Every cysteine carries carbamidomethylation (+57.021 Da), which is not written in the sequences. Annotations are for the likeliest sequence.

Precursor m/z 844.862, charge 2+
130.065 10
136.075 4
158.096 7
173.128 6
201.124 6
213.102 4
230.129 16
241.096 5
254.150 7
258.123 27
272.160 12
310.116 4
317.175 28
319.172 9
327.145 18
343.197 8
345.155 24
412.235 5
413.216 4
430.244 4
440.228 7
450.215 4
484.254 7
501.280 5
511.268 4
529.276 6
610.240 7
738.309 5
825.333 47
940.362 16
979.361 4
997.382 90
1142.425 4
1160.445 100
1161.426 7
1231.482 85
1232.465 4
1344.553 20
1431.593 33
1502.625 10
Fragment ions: 319.172 y3 +GSR, 450.215 y4 +M, 610.240 y5 +C, 825.333 y7 +SQ, 940.362 y8 +D, 997.382 y9 +G, 1160.445 y10 +Y, 1231.482 y11 +A, 1344.553 y12 +L, 1431.593 y13 +S, 1502.625 y14 +A, 258.123 b2 +WA, 345.155 b3 +S, 529.276 b5 +LA, 979.361 y9-H2O, 1142.425 y10-H2O, 327.145 b3-H2O, 440.228 b4-H2O, 511.268 b5-H2O, 230.129 a2, 501.280 a5, 173.128 internal SL-CO, 201.124 internal SL, 254.150 internal ASL-H2O, 272.160 internal ASL, 343.197 internal ASLA, 136.075 imm(Y)
Peptide candidates:
#1 WASLAYGDSQCMGSR [99%]
PTMs: only the fixed ones
Elemental formula: C70H105N21O24S2
Calculated monoisotopic mass: 1687.7083 Da
Cleavages seen: 11 of 14
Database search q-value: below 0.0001
Protein match: AMP-dependent synthetase/ligase domain-containing protein (SMACR_01764, A0A8S9A0U6)
Position in protein: 72-86
Observed mass: 1687.709 Da

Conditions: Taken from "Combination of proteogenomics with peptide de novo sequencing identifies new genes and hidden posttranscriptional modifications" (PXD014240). Source species: Sordaria macrospora. Enzyme: trypsin.